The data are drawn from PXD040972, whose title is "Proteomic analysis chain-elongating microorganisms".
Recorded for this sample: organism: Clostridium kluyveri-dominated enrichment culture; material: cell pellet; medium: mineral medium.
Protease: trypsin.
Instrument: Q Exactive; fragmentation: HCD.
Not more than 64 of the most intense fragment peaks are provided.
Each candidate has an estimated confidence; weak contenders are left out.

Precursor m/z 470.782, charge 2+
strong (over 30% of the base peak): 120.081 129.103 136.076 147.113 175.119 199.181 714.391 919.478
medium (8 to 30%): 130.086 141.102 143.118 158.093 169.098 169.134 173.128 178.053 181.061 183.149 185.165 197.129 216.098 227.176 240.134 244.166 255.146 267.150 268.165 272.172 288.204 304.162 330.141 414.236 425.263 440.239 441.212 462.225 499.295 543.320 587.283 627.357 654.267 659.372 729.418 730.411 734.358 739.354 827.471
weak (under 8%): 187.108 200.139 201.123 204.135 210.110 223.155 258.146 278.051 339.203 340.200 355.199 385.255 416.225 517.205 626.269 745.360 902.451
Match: IISQNIPR
How sure: 0.99
Chemical formula: C41H73N13O12
Matched intensity: 33%
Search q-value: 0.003
Neutral mass: 939.549 Da
Explained peaks: y(6) = 714.391; y(1) = 175.119; a(2) = 199.181; y(7) = 827.471; y(2) = 272.172; y(2)-NH3 = 255.146; y(1)-NH3 = 158.093; b(2) = 227.176; y(4) = 499.295; y(5) = 627.357; SQN internal = 330.141; y(7)^2 = 414.236; y(3) = 385.255